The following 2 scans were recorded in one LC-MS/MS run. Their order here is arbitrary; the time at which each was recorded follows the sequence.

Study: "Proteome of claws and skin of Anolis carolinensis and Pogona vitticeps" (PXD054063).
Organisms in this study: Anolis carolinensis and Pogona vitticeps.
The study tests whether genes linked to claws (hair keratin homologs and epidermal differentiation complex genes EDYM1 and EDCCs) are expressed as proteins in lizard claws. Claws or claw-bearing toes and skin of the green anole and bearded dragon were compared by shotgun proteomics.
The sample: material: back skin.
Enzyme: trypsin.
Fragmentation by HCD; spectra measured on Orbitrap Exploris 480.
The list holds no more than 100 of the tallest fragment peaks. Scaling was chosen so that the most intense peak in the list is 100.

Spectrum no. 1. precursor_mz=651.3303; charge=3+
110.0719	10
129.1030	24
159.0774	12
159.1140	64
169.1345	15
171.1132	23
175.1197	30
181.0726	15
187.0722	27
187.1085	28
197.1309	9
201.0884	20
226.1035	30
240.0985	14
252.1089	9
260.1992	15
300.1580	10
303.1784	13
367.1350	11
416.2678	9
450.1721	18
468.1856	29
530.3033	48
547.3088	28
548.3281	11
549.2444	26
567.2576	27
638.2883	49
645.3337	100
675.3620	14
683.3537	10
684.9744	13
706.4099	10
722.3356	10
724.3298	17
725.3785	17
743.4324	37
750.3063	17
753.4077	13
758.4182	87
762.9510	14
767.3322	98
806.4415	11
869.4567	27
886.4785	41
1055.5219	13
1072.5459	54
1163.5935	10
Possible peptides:
1) (+43.01)-HADTVAELGEQIDNLQR: 90%
Fragment matches: immonium H 110.0719, int AD-CO 159.0774, int VA 171.1132, y1 175.1197, b1 181.0726, int AD 187.0722, int AE 201.0884, b2 252.1089, int VAE 300.1580, y2 303.1784, b3 367.1350, y3 416.2678, b4-H2O 450.1721, b4 468.1856, y4 530.3033, b5-H2O 549.2444, b5 567.2576, b6 638.2883, y5 645.3337, y6 758.4182, b7 767.3322, y7-NH3 869.4567, y7 886.4785, y9-NH3 1055.5219, y9 1072.5459
Elution time: 79.7 minutes

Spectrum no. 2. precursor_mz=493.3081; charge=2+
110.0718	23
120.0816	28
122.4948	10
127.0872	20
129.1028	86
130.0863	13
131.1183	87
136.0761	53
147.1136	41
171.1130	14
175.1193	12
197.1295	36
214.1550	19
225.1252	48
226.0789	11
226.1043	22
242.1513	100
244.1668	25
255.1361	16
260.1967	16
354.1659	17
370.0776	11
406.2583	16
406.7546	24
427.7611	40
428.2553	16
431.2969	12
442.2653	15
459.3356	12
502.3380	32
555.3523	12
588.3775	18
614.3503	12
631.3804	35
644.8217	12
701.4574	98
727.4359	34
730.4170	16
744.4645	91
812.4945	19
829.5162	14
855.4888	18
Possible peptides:
1) IQLEAK(+43.01)IK: 90%
Fragment matches: y1-H2O 129.1028, y1-NH3 130.0863, y1 147.1136, a2 214.1550, b2-NH3 225.1252, b2 242.1513, y2 260.1967, y7-H2O++ 427.7611, y7-NH3++ 428.2553, y3 431.2969, y4 502.3380, y5-NH3 614.3503, y5 631.3804, y6-NH3 727.4359, y6 744.4645
Elution time: 48.7 minutes